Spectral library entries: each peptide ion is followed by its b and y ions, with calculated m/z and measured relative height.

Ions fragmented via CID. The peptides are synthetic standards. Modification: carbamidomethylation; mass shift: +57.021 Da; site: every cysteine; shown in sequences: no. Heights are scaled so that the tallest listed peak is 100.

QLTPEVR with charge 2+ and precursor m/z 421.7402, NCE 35
	(175.119,6) y1
	(242.150,12) b2
	(250.645,44) y4++
	(274.187,12) y2
	(301.169,19) y5++
	(403.230,19) y3
	(500.283,100) y4
	(601.330,25) y5

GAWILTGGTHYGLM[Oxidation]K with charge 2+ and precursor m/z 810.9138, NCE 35
	(294.148,5) y2
	(315.145,28) b3
	(428.229,26) b4
	(464.254,16) y4
	(540.761,5) y10++
	(541.313,21) b5
	(597.303,19) y11++
	(627.317,30) y5
	(642.361,16) b6
	(653.845,23) y12++
	(699.382,5) b7
	(737.861,14) b14++
	(746.884,19) y13++
	(756.404,9) b8
	(764.376,21) y6
	(782.403,7) y14++
	(857.452,2) b9
	(865.424,14) y7
	(922.445,33) y8
	(979.467,91) y9
	(994.510,21) b10
	(1080.514,100) y10
	(1157.574,26) b11
	(1193.598,60) y11
	(1214.595,5) b12
	(1306.682,7) y12
	(1327.679,14) b13
	(1474.715,7) b14
	(1492.762,2) y13

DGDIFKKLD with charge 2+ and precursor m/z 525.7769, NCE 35
	(173.056,1) b2
	(247.129,5) y2
	(288.083,18) b3
	(375.224,6) y3
	(382.239,18) y6++
	(401.167,2) b4
	(402.716,1) b7++
	(439.753,6) y7++
	(459.258,21) b8++
	(468.263,100) y8++
	(503.319,11) y4
	(548.235,3) b5
	(650.387,23) y5
	(676.330,1) b6
	(763.471,6) y6
	(804.425,10) b7